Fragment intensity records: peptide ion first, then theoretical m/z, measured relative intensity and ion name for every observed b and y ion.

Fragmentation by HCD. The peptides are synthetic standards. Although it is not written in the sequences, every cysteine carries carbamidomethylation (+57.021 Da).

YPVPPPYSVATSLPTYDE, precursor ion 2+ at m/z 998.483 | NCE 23
m/z: 148.060 Int.: 20 [y1]
m/z: 263.087 Int.: 30 [y2]
m/z: 360.192 Int.: 30 [b3]
m/z: 426.151 Int.: 60 [y3]
m/z: 624.251 Int.: 999 [y5]
m/z: 737.335 Int.: 70 [y6]
m/z: 824.367 Int.: 30 [y7]
m/z: 925.415 Int.: 30 [y8]
m/z: 996.452 Int.: 20 [y9]
m/z: 1000.514 Int.: 60 [b9]
m/z: 1071.551 Int.: 60 [b10]
m/z: 1172.599 Int.: 40 [b11]
m/z: 1259.631 Int.: 80 [b12]
m/z: 1372.715 Int.: 539 [b13]
m/z: 1570.815 Int.: 30 [b15]
m/z: 1636.774 Int.: 30 [y15]

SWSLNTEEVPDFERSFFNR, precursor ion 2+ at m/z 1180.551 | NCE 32
m/z: 175.119 Int.: 474 [y1]
m/z: 274.119 Int.: 346 [b2]
m/z: 289.162 Int.: 64 [y2]
m/z: 361.151 Int.: 346 [b3]
m/z: 436.230 Int.: 115 [y3]
m/z: 583.299 Int.: 115 [y4]
m/z: 588.278 Int.: 77 [b5]
m/z: 657.815 Int.: 333 [y10++]
m/z: 670.331 Int.: 359 [y5]
m/z: 689.325 Int.: 77 [b6]
m/z: 707.349 Int.: 833 [y11++]
m/z: 771.870 Int.: 371 [y12++]
m/z: 818.368 Int.: 51 [b7]
m/z: 826.432 Int.: 230 [y6]
m/z: 836.392 Int.: 77 [y13++]
m/z: 886.916 Int.: 102 [y14++]
m/z: 943.937 Int.: 102 [y15++]
m/z: 947.411 Int.: 154 [b8]
m/z: 1000.479 Int.: 154 [y16++]
m/z: 1043.995 Int.: 269 [y17++]
m/z: 1046.479 Int.: 154 [b9]
m/z: 1102.543 Int.: 999 [y8]
m/z: 1137.035 Int.: 64 [y18++]
m/z: 1258.559 Int.: 64 [b11]
m/z: 1314.623 Int.: 192 [y10]
m/z: 1413.691 Int.: 64 [y11]
m/z: 1690.771 Int.: 90 [b14]

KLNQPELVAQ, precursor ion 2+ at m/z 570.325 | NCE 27
m/z: 147.076 Int.: 789 [y1]
m/z: 218.114 Int.: 999 [y2]
m/z: 317.182 Int.: 90 [y3]
m/z: 355.695 Int.: 30 [b6++]
m/z: 356.229 Int.: 10 [b3]
m/z: 412.237 Int.: 80 [b7++]
m/z: 430.266 Int.: 20 [y4]
m/z: 461.771 Int.: 90 [b8++]
m/z: 484.288 Int.: 110 [b4]
m/z: 497.290 Int.: 60 [b9++]
m/z: 656.361 Int.: 140 [y6]
m/z: 710.383 Int.: 100 [b6]
m/z: 823.467 Int.: 350 [b7]
m/z: 922.536 Int.: 779 [b8]
m/z: 993.573 Int.: 470 [b9]

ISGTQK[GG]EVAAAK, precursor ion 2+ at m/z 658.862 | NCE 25
m/z: 147.113 Int.: 120 [y1]
m/z: 201.123 Int.: 90 [b2]
m/z: 218.150 Int.: 150 [y2]
m/z: 289.187 Int.: 140 [y3]
m/z: 359.193 Int.: 40 [b4]
m/z: 360.224 Int.: 170 [y4]
m/z: 459.293 Int.: 50 [y5]
m/z: 479.769 Int.: 60 [y8++]
m/z: 487.251 Int.: 40 [b5]
m/z: 530.293 Int.: 150 [y9++]
m/z: 550.291 Int.: 100 [b10++]
m/z: 558.804 Int.: 749 [y10++]
m/z: 588.335 Int.: 160 [y6]
m/z: 602.320 Int.: 999 [y11++]
m/z: 729.389 Int.: 80 [b6]
m/z: 830.473 Int.: 210 [y7]
m/z: 858.432 Int.: 40 [b7]
m/z: 957.500 Int.: 100 [b8]
m/z: 958.532 Int.: 180 [y8]
m/z: 1028.537 Int.: 110 [b9]
m/z: 1059.579 Int.: 40 [y9]
m/z: 1099.574 Int.: 130 [b10]
m/z: 1116.601 Int.: 190 [y10]
m/z: 1170.611 Int.: 120 [b11]
m/z: 1203.633 Int.: 100 [y11]

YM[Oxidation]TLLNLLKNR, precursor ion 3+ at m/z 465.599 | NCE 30
m/z: 175.119 Int.: 106 [y1]
m/z: 209.132 Int.: 15 [y3++]
m/z: 265.674 Int.: 61 [y4++]
m/z: 289.162 Int.: 197 [y2]
m/z: 311.106 Int.: 197 [b2]
m/z: 322.216 Int.: 76 [y5++]
m/z: 379.238 Int.: 166 [y6++]
m/z: 412.154 Int.: 61 [b3]
m/z: 417.257 Int.: 575 [y3]
m/z: 435.780 Int.: 424 [y7++]
m/z: 492.322 Int.: 288 [y8++]
m/z: 525.238 Int.: 61 [b4]
m/z: 530.341 Int.: 530 [y4]
m/z: 542.846 Int.: 999 [y9++]
m/z: 616.363 Int.: 333 [y10++]
m/z: 643.425 Int.: 303 [y5]
m/z: 752.365 Int.: 30 [b6]
m/z: 757.468 Int.: 530 [y6]
m/z: 870.552 Int.: 439 [y7]
m/z: 983.636 Int.: 106 [y8]

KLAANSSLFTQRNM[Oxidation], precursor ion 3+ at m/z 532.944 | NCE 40
m/z: 166.053 Int.: 999 [y1]
m/z: 242.186 Int.: 109 [b2]
m/z: 280.096 Int.: 55 [y2]
m/z: 313.223 Int.: 200 [b3]
m/z: 333.155 Int.: 73 [y5++]
m/z: 384.261 Int.: 218 [b4]
m/z: 436.197 Int.: 236 [y3]
m/z: 498.303 Int.: 145 [b5]
m/z: 564.256 Int.: 545 [y4]
m/z: 585.336 Int.: 145 [b6]
m/z: 665.304 Int.: 836 [y5]
m/z: 672.367 Int.: 254 [b7]
m/z: 785.452 Int.: 254 [b8]
m/z: 812.372 Int.: 582 [y6]

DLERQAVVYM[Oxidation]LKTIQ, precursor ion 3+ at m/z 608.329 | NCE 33
m/z: 147.076 Int.: 999 [y1]
m/z: 229.118 Int.: 100 [b2]
m/z: 260.160 Int.: 90 [y2]
m/z: 321.664 Int.: 60 [b5++]
m/z: 357.182 Int.: 190 [b6++]
m/z: 358.161 Int.: 10 [b3]
m/z: 361.208 Int.: 30 [y3]
m/z: 406.717 Int.: 60 [b7++]
m/z: 456.251 Int.: 40 [b8++]
m/z: 456.747 Int.: 120 [y7++]
m/z: 489.303 Int.: 170 [y4]
m/z: 514.262 Int.: 50 [b4]
m/z: 537.783 Int.: 20 [b9++]
m/z: 602.387 Int.: 200 [y5]
m/z: 611.300 Int.: 30 [b10++]
m/z: 642.321 Int.: 90 [b5]
m/z: 667.842 Int.: 20 [b11++]
m/z: 713.358 Int.: 460 [b6]
m/z: 731.890 Int.: 30 [b12++]
m/z: 749.423 Int.: 170 [y6]
m/z: 782.414 Int.: 100 [b13++]
m/z: 812.426 Int.: 519 [b7]
m/z: 838.956 Int.: 20 [b14++]
m/z: 911.495 Int.: 270 [b8]
m/z: 912.486 Int.: 270 [y7]
m/z: 1011.554 Int.: 50 [y8]
m/z: 1074.558 Int.: 50 [b9]
m/z: 1221.593 Int.: 20 [b10]
m/z: 1334.677 Int.: 10 [b11]

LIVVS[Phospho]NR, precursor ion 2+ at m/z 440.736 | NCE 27
m/z: 175.119 Int.: 170 [y1]
m/z: 227.175 Int.: 999 [b2]
m/z: 289.162 Int.: 120 [y2]
m/z: 326.244 Int.: 120 [b3]
m/z: 327.652 Int.: 140 [y5++]
m/z: 384.194 Int.: 60 [y6++]
m/z: 456.160 Int.: 140 [y3]
m/z: 555.229 Int.: 120 [y4]
m/z: 654.297 Int.: 989 [y5]
m/z: 767.381 Int.: 120 [y6]

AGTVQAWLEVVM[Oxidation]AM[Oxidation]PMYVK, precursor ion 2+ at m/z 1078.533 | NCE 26
m/z: 637.338 Int.: 999 [y5]
m/z: 714.357 Int.: 250 [b7]
m/z: 1002.446 Int.: 500 [y8]
m/z: 1101.514 Int.: 749 [y9]
m/z: 1200.583 Int.: 500 [y10]
m/z: 1329.625 Int.: 749 [y11]
m/z: 1442.709 Int.: 500 [y12]

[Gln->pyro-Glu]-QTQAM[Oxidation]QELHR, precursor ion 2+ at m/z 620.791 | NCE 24
m/z: 175.119 Int.: 789 [y1]
m/z: 312.178 Int.: 999 [y2]
m/z: 341.146 Int.: 599 [b3]
m/z: 412.183 Int.: 689 [b4]
m/z: 415.203 Int.: 200 [y6++]
m/z: 425.262 Int.: 589 [y3]
m/z: 450.721 Int.: 579 [y7++]
m/z: 514.751 Int.: 310 [y8++]
m/z: 554.305 Int.: 410 [y4]
m/z: 559.218 Int.: 390 [b5]
m/z: 565.275 Int.: 40 [y9++]
m/z: 682.363 Int.: 769 [y5]
m/z: 687.277 Int.: 120 [b6]
m/z: 816.319 Int.: 450 [b7]
m/z: 829.398 Int.: 509 [y6]
m/z: 900.436 Int.: 330 [y7]
m/z: 929.403 Int.: 90 [b8]
m/z: 1066.462 Int.: 480 [b9]

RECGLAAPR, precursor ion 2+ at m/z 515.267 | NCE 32
m/z: 175.119 Int.: 519 [y1]
m/z: 272.172 Int.: 200 [y2]
m/z: 286.151 Int.: 50 [b2]
m/z: 308.647 Int.: 30 [b5++]
m/z: 343.209 Int.: 70 [y3]
m/z: 344.166 Int.: 30 [b6++]
m/z: 414.246 Int.: 110 [y4]
m/z: 446.182 Int.: 40 [b3]
m/z: 527.330 Int.: 50 [y5]
m/z: 584.352 Int.: 130 [y6]
m/z: 616.287 Int.: 160 [b5]
m/z: 687.324 Int.: 360 [b6]
m/z: 744.382 Int.: 320 [y7]
m/z: 758.361 Int.: 999 [b7]
m/z: 855.414 Int.: 200 [b8]
m/z: 873.425 Int.: 529 [y8]

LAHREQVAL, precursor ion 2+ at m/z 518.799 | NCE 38
m/z: 132.102 Int.: 250 [y1]
m/z: 185.128 Int.: 120 [b2]
m/z: 203.139 Int.: 210 [y2]
m/z: 304.169 Int.: 70 [b5++]
m/z: 322.187 Int.: 60 [b3]
m/z: 368.198 Int.: 999 [b6++]
m/z: 417.733 Int.: 140 [b7++]
m/z: 426.738 Int.: 20 [y7++]
m/z: 453.251 Int.: 30 [b8++]
m/z: 462.257 Int.: 20 [y8++]
m/z: 478.288 Int.: 60 [b4]
m/z: 607.331 Int.: 170 [b5]
m/z: 715.410 Int.: 130 [y6]
m/z: 735.390 Int.: 609 [b6]
m/z: 834.458 Int.: 150 [b7]
m/z: 852.469 Int.: 270 [y7]
m/z: 905.495 Int.: 80 [b8]
m/z: 923.506 Int.: 160 [y8]